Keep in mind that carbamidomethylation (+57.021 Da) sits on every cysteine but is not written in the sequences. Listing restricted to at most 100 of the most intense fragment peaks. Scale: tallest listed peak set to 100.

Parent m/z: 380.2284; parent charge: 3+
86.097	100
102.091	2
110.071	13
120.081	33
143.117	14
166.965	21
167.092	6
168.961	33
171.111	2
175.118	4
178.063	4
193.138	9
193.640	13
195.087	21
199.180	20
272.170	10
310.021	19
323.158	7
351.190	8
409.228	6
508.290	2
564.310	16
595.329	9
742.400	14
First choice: LLGLFSVHPR (firm, 99%)
Share of listed intensity explained: 59%
Bond coverage: 6 of 9
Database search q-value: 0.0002
Protein: Cation ABC transporter, ATP-binding protein (PP_3802, Q88GC2)
Protein positions: 234-243
Protein's organism: Pseudomonas putida
Fragment ions: 86.097 -> imm(L/I) | 120.081 -> imm(F) | 199.180 -> a2 | 742.400 -> y6 | 143.117 -> internal LG-CO | 110.071 -> imm(H) | 272.170 -> y2 | 595.329 -> y5 | 409.228 -> y3 | 175.118 -> y1 | 508.290 -> y4 | 171.111 -> internal LG

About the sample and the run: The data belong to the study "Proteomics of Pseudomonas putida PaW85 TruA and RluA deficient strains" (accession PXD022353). The sample was sourced from Pseudomonas putida KT2440. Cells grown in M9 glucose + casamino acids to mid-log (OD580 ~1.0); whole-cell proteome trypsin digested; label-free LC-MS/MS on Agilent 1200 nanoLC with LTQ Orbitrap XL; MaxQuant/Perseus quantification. The sample: strain: PaW85 (KT2440 isogenic); material: whole cells; genotype: wild type; medium: M9 glucose + casamino acids; time: mid-log phase. Proteolytic enzyme: trypsin. Recorded on LTQ Orbitrap XL.